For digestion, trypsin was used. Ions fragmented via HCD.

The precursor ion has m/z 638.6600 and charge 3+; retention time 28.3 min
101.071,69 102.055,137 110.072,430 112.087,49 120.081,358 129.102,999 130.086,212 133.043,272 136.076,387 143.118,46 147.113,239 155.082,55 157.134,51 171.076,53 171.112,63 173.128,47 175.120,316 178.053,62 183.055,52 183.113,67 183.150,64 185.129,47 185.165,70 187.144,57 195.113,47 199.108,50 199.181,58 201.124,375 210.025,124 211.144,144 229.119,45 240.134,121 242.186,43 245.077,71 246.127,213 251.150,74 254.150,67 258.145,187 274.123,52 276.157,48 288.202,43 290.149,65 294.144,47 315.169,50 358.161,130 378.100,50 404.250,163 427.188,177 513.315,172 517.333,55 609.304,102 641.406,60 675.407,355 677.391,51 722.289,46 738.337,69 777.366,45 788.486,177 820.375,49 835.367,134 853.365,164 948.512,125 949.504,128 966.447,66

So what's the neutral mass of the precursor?
1912.958 Da [(m/z − 1.00728) × 3].

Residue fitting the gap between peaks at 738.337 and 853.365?
The distance between the peaks is 115.028, which fits the residue mass of aspartate (D), 115.027.

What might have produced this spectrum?
HKDDIEDIC[Carbamidomethyl]ISAIKEK (prob. 0.99)

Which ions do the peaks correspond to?
147.113 (y1); 276.157 (y2); 404.250 (y3); 517.333 (y4); 675.407 (y6); 788.486 (y7); 948.512 (y8); 609.304 (b5); 738.337 (b6); 853.365 (b7); 427.188 (b7++); 966.447 (b8); 129.102 (y1-H2O); 130.086 (y1-NH3); 258.145 (y2-H2O); 835.367 (b7-H2O); 358.161 (int DIE); 102.055 (imm E); 110.072 (imm H); 133.043 (imm C(cam))